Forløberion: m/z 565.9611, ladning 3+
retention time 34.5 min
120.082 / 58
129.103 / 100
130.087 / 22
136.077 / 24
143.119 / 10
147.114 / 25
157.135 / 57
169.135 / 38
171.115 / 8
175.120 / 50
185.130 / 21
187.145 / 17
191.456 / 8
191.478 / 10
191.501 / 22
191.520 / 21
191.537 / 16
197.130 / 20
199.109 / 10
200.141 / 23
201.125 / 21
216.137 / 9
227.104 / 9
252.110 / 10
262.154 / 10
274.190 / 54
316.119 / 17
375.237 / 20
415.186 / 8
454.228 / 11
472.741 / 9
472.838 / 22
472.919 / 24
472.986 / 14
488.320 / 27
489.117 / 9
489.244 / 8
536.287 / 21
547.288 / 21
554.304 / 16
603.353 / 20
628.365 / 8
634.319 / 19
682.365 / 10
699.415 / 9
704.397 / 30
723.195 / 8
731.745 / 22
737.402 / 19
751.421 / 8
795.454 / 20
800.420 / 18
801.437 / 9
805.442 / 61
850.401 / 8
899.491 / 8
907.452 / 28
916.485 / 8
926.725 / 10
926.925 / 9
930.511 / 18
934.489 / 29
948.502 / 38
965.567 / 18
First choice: KVTGELAFDTSSADVR
How sure: 90%
Modifications: none
Error: +8.2 ppm
Intensity explained: 18%
Bonds covered: 7 of 15
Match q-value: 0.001
Taxon: Homo sapiens
Stretches of unproven order: K1-L6, D9-T10, S12-D14
Ion assignments: 120.08 -> Imm-F | 175.12 -> y1 | 274.19 -> y2 | 472.74 -> b9-NH3^2 | 547.29 -> y5 | 628.37 -> b6 | 634.32 -> y6 | 699.42 -> b7 | 850.40 -> y8
Probable co-eluting peptide: SKVDEAVAVLQAHQAK (3+, m/z 565.32): 147.11 -> y1 | 216.14 -> b2 | 682.37 -> y6 | 795.45 -> y7 | 800.42 -> b8 | 899.49 -> b9 | 965.57 -> y9

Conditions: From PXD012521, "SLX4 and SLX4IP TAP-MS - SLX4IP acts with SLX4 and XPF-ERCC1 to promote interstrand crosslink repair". Organism of origin: Homo sapiens. Sample conditions: strain: HEK293T; material: cells; treatment: mitomycin C; dose: 100 ng/ml; time: 24 h; extract: tandem affinity purification (streptavidin and S-protein beads). Proteins were subjected to digestion with trypsin. Data were collected with HCD fragmentation on Q Exactive.